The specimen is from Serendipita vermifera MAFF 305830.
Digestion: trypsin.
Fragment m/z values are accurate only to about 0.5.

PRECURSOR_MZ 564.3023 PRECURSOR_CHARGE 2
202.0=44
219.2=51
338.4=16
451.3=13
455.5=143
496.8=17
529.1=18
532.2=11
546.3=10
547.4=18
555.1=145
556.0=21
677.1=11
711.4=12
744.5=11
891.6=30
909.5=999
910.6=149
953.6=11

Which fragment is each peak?
y3 +LYR 451.3
y7 909.5
y7++ 455.5
b2 +AM(ox) 219.2
b8 953.6
y7-H2O 891.6
b2-NH3 202.0
precursor-H2O++ 555.1
y7 iso1 910.6

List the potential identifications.
AM(ox)PTFILYR
ID confidence: secure, 99%

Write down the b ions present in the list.
b2 and b8.

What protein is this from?
Thioredoxin domain-containing protein (M408DRAFT_327158, A0A0C3BJQ6), residues 29 to 37.

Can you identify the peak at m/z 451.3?
Ion: y3. m/z: 451.3. Corresponds to the last 3 residues (LYR), charge 1+.